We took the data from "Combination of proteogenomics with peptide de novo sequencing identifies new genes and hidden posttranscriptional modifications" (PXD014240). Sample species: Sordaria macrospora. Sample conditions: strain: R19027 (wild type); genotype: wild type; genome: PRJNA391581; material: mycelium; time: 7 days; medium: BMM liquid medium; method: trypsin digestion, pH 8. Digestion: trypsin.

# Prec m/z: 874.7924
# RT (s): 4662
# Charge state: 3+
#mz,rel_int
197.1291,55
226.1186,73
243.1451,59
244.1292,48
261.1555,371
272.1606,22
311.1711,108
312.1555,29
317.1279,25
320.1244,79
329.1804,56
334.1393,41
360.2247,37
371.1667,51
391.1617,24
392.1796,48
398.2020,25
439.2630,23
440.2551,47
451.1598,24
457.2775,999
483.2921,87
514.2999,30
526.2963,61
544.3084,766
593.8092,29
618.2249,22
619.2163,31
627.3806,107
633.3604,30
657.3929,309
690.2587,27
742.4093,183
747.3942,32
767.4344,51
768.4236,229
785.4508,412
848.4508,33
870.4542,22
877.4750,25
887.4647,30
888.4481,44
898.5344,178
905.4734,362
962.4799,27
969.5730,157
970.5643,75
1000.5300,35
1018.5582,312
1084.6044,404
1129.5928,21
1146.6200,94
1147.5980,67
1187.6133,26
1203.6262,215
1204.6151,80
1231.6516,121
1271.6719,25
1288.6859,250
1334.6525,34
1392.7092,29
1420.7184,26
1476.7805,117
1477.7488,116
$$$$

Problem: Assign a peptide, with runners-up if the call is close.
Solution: GLTNKLDYIQGMGFDAIQISPVNK (confidence 99%)

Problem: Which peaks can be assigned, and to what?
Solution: 261.1555: y(2) | 360.2247: y(3) | 457.2775: y(4) | 544.3084: y(5) | 657.3929: y(6) | 785.4508: y(7) | 898.5344: y(8) | 969.5730: y(9) | 1084.6044: y(10) | 1288.6859: y(12) | 272.1606: b(3) | 514.2999: b(5) | 627.3806: b(6) | 742.4093: b(7) | 905.4734: b(8) | 1018.5582: b(9) | 1146.6200: b(10) | 1203.6262: b(11) | 243.1451: y(2)-H2O | 244.1292: y(2)-NH3 | 439.2630: y(4)-H2O | 440.2551: y(4)-NH3 | 526.2963: y(5)-H2O | 767.4344: y(7)-H2O | 768.4236: y(7)-NH3 | 1271.6719: y(12)-NH3 | 887.4647: b(8)-H2O | 888.4481: b(8)-NH3 | 1129.5928: b(10)-NH3 | 593.8092: b(11)-NH3 2+ | 877.4750: a(8) | 197.1291: internal PV | 311.1711: internal PVN | 317.1279: internal QGM | 320.1244: internal GFD | 329.1804: internal LTN | 334.1393: internal FDA | 391.1617: internal GFDA | 392.1796: internal LDY | 398.2020: internal SPVN

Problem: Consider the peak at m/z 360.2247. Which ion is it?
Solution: The ion observed at m/z 360.2247 is y(3). It represents the last 3 residues (VNK), charge 1+.

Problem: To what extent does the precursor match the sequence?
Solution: +1.2 ppm, based on a calculated m/z of 874.7914.